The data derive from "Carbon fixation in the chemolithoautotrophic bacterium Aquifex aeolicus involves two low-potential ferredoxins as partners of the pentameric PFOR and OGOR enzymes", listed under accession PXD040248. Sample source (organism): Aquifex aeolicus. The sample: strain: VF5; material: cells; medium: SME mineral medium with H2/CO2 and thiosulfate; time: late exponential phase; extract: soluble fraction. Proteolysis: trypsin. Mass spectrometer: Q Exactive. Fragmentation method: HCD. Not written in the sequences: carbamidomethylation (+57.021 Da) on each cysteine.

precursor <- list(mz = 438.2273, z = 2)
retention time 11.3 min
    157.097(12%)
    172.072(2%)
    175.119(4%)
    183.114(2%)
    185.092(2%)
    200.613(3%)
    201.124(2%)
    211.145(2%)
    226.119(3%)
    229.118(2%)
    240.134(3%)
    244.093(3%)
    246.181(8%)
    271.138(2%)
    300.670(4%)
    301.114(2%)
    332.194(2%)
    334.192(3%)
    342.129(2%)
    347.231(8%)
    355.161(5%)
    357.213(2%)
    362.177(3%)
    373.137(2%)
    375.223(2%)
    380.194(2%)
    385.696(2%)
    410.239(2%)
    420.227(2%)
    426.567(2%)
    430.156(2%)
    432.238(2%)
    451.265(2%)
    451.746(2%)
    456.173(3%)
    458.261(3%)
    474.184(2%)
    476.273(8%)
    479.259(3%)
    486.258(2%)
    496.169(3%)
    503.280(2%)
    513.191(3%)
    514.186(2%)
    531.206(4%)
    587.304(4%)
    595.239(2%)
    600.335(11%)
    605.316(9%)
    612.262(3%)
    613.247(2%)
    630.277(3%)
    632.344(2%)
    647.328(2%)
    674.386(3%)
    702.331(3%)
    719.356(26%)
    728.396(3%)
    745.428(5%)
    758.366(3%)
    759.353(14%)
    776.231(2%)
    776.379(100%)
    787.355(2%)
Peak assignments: 246.18 -> y_2, 347.23 -> y_3, 476.27 -> y_4, 605.32 -> y_5, 719.36 -> y_6, 776.38 -> y_7, 157.10 -> b_2, 271.14 -> b_3, 630.28 -> b_6, 458.26 -> y_4-H2O, 587.30 -> y_5-H2O, 702.33 -> y_6-NH3, 758.37 -> y_7-H2O, 759.35 -> y_7-NH3, 612.26 -> b_6-H2O, 613.25 -> b_6-NH3, 172.07 -> internal GN, 183.11 -> internal TV-H2O, 201.12 -> internal TV, 244.09 -> internal NE, 301.11 -> internal GNE, 373.14 -> internal NEE, 430.16 -> internal GNEE, 474.18 -> internal NEET
Hits: {"VGNEETVK": 0.99}
PTMs: none; Mass error: +0.5 ppm; Cleavages seen: 6 of 7; Protein match: DNA-directed RNA polymerase subunit beta' (rpoC, O67763); Residues: 728-735; Precursor neutral mass: 874.440 Da; Order taken from the database: V7-K8